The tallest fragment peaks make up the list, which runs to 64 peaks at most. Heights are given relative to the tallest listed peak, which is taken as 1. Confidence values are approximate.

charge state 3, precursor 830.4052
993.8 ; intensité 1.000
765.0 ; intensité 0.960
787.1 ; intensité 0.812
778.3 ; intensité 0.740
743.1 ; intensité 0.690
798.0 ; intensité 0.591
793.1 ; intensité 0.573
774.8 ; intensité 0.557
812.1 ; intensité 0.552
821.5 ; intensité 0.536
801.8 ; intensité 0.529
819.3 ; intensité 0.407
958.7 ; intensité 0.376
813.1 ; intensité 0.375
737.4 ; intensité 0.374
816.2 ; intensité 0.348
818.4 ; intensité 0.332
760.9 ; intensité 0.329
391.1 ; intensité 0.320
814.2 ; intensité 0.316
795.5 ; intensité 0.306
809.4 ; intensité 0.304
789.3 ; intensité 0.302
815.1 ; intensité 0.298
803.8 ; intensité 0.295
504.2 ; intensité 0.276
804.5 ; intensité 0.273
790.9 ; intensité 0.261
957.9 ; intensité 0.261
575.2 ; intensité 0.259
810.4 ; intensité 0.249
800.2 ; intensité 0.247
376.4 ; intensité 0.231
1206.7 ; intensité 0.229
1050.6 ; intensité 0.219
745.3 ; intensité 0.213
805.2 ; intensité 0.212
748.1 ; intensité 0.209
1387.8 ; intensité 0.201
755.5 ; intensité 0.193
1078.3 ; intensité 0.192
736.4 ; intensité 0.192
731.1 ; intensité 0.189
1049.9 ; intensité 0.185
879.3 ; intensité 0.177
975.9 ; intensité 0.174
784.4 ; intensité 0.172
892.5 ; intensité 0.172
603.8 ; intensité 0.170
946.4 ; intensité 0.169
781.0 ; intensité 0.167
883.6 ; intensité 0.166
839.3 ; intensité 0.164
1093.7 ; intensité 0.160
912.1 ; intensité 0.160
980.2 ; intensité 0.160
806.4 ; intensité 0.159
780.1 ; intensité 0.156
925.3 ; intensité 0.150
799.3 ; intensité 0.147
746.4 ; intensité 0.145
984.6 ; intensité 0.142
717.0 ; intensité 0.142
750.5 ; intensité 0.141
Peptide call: [+229.1629]-TQQYDDLIDEFM[+15.9949]K[+42.0106]AITDR (0.99)
PTMs: a TMT 6/10/11-plex tag on the N-terminus, oxidation on M12 and acetylation on K13
Calculated monoisotopic mass: 2488.1995 Da
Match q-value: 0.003
Protein match: NAD-dependent malic enzyme, mitochondrial (ME2, P23368)
Residues: 228-245
Protein's organism: Homo sapiens
Measured neutral mass: 2488.194 Da
Residues whose order the peaks leave open: T1-Y4, D9-F11, T16-R18
Ion assignments: {"y3": 391.1, "y4": 504.2, "y5": 575.2, "b10-H2O++": 717.0, "y6": 745.3, "b4": 750.5, "y12++": 755.5, "b11++": 799.3, "y7": 892.5, "b13++": 957.9, "b14-H2O++": 984.6, "b14++": 993.8, "b7": 1093.7, "b8": 1206.7}

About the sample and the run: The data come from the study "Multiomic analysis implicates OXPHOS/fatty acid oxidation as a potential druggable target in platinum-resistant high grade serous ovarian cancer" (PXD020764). Taxon: Homo sapiens. Sample details: material: cells; health: high grade serous ovarian cancer; extract: acetyl-lysine peptide enrichment (acetylome); multiplexed conditions: cell line pairs (platinum-sensitive and resistant), carboplatin 8 h, 24 h or vehicle, plus bridge channel. Digestion was done with trypsin. How were the spectra acquired? On Orbitrap Fusion, using CID. Expect fragment mass errors of up to 0.5 m/z.